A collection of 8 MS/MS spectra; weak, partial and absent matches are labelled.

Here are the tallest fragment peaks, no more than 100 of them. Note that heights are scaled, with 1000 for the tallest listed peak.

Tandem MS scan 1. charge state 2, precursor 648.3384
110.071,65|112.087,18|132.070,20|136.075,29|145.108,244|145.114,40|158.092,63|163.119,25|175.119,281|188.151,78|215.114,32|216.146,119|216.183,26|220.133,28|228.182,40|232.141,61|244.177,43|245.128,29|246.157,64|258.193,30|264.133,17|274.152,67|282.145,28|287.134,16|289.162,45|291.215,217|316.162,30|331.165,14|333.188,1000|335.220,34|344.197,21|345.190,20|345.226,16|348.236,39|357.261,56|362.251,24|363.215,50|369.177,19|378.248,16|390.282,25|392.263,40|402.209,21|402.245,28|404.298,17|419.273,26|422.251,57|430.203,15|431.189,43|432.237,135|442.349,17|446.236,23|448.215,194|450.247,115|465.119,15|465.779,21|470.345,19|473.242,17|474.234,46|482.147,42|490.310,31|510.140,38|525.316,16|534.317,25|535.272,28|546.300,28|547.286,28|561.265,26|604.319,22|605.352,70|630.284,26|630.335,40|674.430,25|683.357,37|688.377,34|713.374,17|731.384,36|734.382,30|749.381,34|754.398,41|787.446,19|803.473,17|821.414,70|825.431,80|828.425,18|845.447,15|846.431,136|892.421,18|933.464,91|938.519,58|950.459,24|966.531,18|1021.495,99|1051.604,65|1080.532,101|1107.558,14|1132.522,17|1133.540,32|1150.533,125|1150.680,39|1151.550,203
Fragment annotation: 175.119 [y1] | 232.141 [y2] | 333.188 [y3] | 448.215 [y4] | 547.286 [y5] | 846.431 [y8] | 933.464 [y9] | 1080.532 [y10] | 216.146 [b1] | 363.215 [b2] | 450.247 [b3] | 158.092 [y1-NH3] | 215.114 [y2-NH3] | 316.162 [y3-NH3] | 430.203 [y4-H2O] | 431.189 [y4-NH3] | 828.425 [y8-H2O] | 432.237 [b3-H2O] | 630.335 [b5-H2O] | 731.384 [b6-H2O] | 188.151 [a1] | 335.220 [a2] | 422.251 [a3] | 112.087 [R-NH3 immonium] | 145.108 [tag ion]
Top candidate: [+144.1021]-AFSPTTVN[+0.9840]TGR
Match confidence: 99%
Calculated monoisotopic mass: 1294.6639 Da
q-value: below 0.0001
Source protein: Protein transport protein Sec61 subunit alpha isoform 1 (Sec61a1, P61620)
Location: 195-205
Precursor neutral mass: 1294.662 Da

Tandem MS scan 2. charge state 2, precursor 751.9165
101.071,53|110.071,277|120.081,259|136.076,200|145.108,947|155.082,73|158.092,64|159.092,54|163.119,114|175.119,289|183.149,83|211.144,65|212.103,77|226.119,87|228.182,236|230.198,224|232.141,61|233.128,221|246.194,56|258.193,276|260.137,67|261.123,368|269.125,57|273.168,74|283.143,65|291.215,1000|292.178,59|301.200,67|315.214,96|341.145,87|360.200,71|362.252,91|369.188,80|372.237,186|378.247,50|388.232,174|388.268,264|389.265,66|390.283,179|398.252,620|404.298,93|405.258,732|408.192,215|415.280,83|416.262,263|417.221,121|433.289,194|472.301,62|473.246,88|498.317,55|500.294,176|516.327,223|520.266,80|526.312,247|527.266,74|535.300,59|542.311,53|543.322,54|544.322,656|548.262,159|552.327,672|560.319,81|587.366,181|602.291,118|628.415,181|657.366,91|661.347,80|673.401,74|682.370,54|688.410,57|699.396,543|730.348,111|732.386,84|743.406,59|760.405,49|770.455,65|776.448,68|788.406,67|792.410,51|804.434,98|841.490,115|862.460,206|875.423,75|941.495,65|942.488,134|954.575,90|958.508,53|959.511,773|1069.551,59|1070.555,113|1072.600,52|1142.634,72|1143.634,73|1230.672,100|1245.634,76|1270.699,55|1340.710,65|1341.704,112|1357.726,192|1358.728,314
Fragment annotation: 175.119 [y1] | 473.246 [y4] | 657.366 [y6] | 770.455 [y7] | 841.490 [y8] | 954.575 [y9] | 1142.634 [y11] | 1270.699 [y12] | 232.141 [b1] | 360.200 [b2] | 417.221 [b3] | 548.262 [b4] | 661.347 [b5] | 732.386 [b6] | 158.092 [y1-NH3] | 369.188 [y3-NH3] | 520.266 [a4] | 101.071 [Q immonium] | 145.108 [tag ion] | 1143.634 [y11+i]
Top candidate: [+144.1021]-SQGMLALAISPNR isolated at M+1
Match confidence: 90%
Calculated monoisotopic mass: 1500.8204 Da
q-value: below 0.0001
Source protein: Cilia- and flagella-associated protein 57 (Cfap57, Q9D180)
Location: 57-69
Precursor neutral mass: 1501.818 Da (M+1 peak)
Further peaks fit a co-eluting peptide: [+144.1021]-LGTQPYFFNK[+144.1021] (2+, m/z 751.92): 291.215 [y1] | 315.214 [b2] | 405.258 [y2] | 416.262 [b3] | 544.322 [b4] | 552.327 [y3] | 699.396 [y4] | 804.434 [b6] | 862.460 [y5] | 959.511 [y6] | 1245.634 [y9]

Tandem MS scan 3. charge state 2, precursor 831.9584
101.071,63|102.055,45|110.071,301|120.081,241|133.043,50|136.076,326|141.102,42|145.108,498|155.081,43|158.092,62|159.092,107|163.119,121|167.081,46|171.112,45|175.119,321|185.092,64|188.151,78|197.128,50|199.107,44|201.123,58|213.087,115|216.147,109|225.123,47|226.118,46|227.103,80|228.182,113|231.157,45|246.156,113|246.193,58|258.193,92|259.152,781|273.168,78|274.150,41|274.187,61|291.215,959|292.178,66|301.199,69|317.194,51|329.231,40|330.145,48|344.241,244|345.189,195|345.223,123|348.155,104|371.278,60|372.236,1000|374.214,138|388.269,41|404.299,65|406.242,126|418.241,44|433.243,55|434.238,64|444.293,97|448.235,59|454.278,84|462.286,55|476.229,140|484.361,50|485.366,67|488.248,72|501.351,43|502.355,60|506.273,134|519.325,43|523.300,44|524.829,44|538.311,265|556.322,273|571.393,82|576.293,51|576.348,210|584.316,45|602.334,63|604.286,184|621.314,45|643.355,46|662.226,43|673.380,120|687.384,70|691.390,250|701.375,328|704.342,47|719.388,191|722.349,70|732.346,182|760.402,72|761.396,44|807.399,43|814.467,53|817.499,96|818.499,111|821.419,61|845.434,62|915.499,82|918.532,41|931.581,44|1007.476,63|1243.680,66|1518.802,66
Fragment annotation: 291.215 [y1] | 406.242 [y2] | 519.325 [y3] | 576.348 [y4] | 817.499 [y6] | 216.147 [b1] | 345.189 [b2] | 476.229 [b3] | 604.286 [b4] | 732.346 [b5] | 845.434 [b6] | 274.187 [y1-NH3] | 687.384 [y5-NH3] | 188.151 [a1] | 317.194 [a2] | 448.235 [a3] | 576.293 [a4] | 101.071 [Q immonium] | 102.055 [E immonium] | 145.108 [tag ion] | 818.499 [y6+i]
Top candidate: [+144.1021]-AEMQQILQGLDK[+144.1021] isolated at M+1
Match confidence: 99%
Calculated monoisotopic mass: 1660.9062 Da
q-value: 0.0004
Source protein: Argininosuccinate lyase (Asl, Q91YI0)
Location: 58-69
Precursor neutral mass: 1661.902 Da (M+1 peak)

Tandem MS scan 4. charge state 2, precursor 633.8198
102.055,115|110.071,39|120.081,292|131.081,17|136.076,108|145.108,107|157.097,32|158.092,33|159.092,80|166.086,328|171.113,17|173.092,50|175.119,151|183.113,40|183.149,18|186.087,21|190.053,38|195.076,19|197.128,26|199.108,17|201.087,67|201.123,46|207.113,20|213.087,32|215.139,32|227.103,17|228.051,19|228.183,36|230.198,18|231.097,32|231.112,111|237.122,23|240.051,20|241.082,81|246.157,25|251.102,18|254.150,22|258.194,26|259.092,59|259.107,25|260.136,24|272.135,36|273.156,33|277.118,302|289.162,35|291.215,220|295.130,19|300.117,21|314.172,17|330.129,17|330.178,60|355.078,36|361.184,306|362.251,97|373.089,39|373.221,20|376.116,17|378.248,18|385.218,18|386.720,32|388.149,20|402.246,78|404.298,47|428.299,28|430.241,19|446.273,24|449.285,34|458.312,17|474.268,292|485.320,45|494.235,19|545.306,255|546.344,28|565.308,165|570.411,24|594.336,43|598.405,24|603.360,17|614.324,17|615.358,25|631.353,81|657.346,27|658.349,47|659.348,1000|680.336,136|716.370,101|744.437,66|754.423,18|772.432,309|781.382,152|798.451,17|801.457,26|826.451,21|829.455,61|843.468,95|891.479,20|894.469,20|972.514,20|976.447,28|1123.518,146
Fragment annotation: 166.086 [y1] | 295.130 [y2] | 246.157 [b1] | 361.184 [b2] | 474.268 [b3] | 545.306 [b4] | 659.348 [b5] | 772.432 [b6] | 843.468 [b7] | 972.514 [b8] | 277.118 [y2-H2O] | 754.423 [b6-H2O] | 446.273 [a3] | 631.353 [a5] | 744.437 [a6] | 158.092 [int(AN-CO)] | 173.092 [int(AE-CO)] | 186.087 [int(AN)] | 201.087 [int(AE)] | 231.097 [int(EE-CO)] | 241.082 [int(EE-H2O)] | 259.092 [int(EE)] | 314.172 [int(LAE)] | 330.129 [int(AEE)] | 102.055 [E immonium] | 120.081 [F immonium] | 145.108 [tag ion]
Top candidate: [+144.1021]-TDIANLAEEF
Match confidence: 99%
Calculated monoisotopic mass: 1265.6261 Da
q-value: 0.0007
Source protein: Aconitate hydratase, mitochondrial (Aco2, Q99KI0)
Location: 313-322
Precursor neutral mass: 1265.625 Da

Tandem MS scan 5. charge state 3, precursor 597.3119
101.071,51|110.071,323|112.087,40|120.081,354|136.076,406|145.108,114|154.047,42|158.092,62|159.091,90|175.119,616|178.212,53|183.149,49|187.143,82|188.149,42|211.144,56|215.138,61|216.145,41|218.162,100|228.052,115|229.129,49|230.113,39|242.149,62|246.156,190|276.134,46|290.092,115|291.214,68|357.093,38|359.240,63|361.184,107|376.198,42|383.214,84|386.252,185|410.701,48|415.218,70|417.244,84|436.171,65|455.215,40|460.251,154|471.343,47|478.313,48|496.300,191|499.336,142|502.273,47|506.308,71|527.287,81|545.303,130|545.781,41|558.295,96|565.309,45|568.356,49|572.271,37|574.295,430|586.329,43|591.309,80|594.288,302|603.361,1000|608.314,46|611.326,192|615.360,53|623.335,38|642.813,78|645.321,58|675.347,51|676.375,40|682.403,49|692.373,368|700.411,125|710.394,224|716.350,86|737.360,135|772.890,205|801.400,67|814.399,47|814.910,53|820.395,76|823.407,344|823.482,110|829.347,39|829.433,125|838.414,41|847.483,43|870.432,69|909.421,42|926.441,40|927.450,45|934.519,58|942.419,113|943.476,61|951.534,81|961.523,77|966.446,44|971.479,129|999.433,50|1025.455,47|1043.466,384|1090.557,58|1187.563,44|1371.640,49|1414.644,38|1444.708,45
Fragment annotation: 175.119 [y1] | 383.214 [y3] | 496.300 [y4] | 611.326 [y5] | 710.394 [y6] | 823.482 [y7] | 951.534 [y8] | 246.156 [b1] | 361.184 [b2] | 460.251 [b3] | 574.295 [b4] | 737.360 [b5] | 838.414 [b6] | 158.092 [y1-NH3] | 229.129 [y2-NH3] | 692.373 [y6-H2O] | 934.519 [y8-NH3] | 820.395 [b6-H2O] | 218.162 [a1] | 591.309 [precursor-NH3³⁺] | 101.071 [Q immonium] | 110.071 [H immonium] | 112.087 [R-NH3 immonium] | 136.076 [Y immonium] | 145.108 [tag ion]
Top candidate: [+144.1021]-TDVNYTQLVDLHAR isolated at M+1
Match confidence: 90%
Calculated monoisotopic mass: 1787.9288 Da
Precursor neutral mass: 1788.914 Da (M+1 peak)

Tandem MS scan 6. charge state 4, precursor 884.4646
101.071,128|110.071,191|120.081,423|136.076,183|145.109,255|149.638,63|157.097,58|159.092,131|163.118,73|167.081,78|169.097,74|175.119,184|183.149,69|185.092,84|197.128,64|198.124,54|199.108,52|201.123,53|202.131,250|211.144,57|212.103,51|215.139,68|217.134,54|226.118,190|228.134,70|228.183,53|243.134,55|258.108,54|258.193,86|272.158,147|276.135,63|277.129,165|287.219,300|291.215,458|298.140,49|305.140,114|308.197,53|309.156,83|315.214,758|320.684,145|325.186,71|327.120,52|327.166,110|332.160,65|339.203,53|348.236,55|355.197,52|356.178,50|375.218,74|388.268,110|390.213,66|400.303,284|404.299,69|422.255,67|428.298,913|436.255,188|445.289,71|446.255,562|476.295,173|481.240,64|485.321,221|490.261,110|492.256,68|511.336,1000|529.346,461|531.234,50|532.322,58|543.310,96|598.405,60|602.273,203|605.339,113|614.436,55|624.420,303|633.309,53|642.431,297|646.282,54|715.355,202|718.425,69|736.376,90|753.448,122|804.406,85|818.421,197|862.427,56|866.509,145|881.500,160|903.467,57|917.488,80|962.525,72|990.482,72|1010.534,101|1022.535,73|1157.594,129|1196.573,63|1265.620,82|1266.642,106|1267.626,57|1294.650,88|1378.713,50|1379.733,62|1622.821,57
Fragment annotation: 291.215 [y1] | 476.295 [y3] | 605.339 [y4] | 718.425 [y5] | 1010.534 [y7] | 1157.594 [y8] | 1294.650 [y9] | 1622.821 [y12] | 375.218 [b2] | 446.255 [b3] | 543.310 [b4] | 753.448 [b6] | 881.500 [b7] | 272.158 [int(ATV)] | 308.197 [int(PPL)] | 309.156 [int(TPQ-H2O)] | 327.166 [int(TPQ)] | 339.203 [int(PLQ)] | 436.255 [int(PPLQ)] | 101.071 [Q immonium] | 110.071 [H immonium] | 120.081 [F immonium] | 136.076 [Y immonium] | 145.109 [tag ion]
Top candidate: [+144.1021]-VMAPPLQITPQTATVAFDNVHFEYIEGQK[+144.1021] isolated at M+2
Match confidence: 70%
Other possibilities: [+144.1021]-VMAPPLQITPQTATVAFDN[+0.9840]VHFEYIEGQK[+144.1021] isolated at M+1 (10%)
Source protein: Iron-sulfur clusters transporter ABCB7, mitochondrial (Abcb7, Q61102)
Location: 458-486
Precursor neutral mass: 3533.829 Da (M+2 peak)

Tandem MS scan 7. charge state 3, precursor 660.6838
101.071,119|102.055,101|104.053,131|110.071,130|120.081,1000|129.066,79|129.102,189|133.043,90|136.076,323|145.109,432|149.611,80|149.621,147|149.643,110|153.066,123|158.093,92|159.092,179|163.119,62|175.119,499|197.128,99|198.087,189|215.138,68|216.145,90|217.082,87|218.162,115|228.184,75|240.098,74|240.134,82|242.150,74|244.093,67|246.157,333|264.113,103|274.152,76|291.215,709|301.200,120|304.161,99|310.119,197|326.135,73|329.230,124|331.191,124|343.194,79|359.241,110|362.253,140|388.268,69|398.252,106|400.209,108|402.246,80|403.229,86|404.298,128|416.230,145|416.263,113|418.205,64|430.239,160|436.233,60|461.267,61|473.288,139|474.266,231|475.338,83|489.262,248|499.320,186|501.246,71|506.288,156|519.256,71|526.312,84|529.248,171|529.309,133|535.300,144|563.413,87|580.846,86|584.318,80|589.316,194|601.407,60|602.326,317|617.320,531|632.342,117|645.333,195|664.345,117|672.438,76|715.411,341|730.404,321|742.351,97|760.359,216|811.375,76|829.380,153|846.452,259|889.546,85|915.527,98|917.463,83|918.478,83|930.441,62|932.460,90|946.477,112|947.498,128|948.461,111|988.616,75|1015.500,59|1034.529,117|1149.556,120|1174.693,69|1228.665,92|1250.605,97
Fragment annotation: 175.119 [y1] | 304.161 [y2] | 403.229 [y3] | 474.266 [y4] | 602.326 [y5] | 715.411 [y6] | 846.452 [y7] | 947.498 [y8] | 216.145 [b1] | 329.230 [b2] | 489.262 [b3] | 158.093 [y1-NH3] | 584.318 [y5-H2O] | 461.267 [a3] | 101.071 [Q immonium] | 102.055 [E immonium] | 104.053 [M immonium] | 133.043 [C(cam) immonium] | 145.109 [tag ion]
Top candidate: [+144.1021]-ALC[+57.0215]RITDGTMLQAVER isolated at M+2
Match confidence: 99%
Calculated monoisotopic mass: 1977.0258 Da
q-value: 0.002
Source protein: Coatomer subunit gamma-2 (Copg2, Q9QXK3)
Location: 127-142
Precursor neutral mass: 1979.030 Da (M+2 peak)

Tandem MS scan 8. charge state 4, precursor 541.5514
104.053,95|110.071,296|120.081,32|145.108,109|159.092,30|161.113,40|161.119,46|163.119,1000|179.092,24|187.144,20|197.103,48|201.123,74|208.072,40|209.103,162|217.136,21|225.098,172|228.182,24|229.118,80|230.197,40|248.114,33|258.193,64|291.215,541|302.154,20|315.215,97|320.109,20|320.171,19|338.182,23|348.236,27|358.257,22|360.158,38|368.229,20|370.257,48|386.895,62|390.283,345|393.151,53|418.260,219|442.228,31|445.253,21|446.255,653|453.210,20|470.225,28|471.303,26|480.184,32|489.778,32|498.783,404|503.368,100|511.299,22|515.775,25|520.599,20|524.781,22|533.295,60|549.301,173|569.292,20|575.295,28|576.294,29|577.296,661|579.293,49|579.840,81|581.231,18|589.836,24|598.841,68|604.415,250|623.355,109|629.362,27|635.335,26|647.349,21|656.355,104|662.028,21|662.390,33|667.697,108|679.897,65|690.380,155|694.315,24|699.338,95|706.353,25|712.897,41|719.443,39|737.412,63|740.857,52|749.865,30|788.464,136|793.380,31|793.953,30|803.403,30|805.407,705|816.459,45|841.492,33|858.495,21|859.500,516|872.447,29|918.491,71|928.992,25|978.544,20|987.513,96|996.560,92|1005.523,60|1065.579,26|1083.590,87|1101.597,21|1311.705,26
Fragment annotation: 291.215 [y1] | 315.215 [b2] | 1083.590 [b9] | 598.841 [b10²⁺] | 1311.705 [b11] | 656.355 [b11²⁺] | 712.897 [b12²⁺] | 1065.579 [b9-H2O] | 533.295 [b9-H2O²⁺] | 589.836 [b10-H2O²⁺] | 647.349 [b11-H2O²⁺] | 120.081 [F immonium] | 145.108 [tag ion]
Top candidate: [+144.1021]-AVDRLSAPELDIDANFK[+144.1021] isolated at M+1
Match confidence: 40%
Precursor neutral mass: 2162.176 Da (M+1 peak)

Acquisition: The sample was prepared from Mus musculus. Sample conditions: material: sperm; itraq mix: Cmtm4 knockout and wild type. Cleaved with trypsin. MS used: Q Exactive.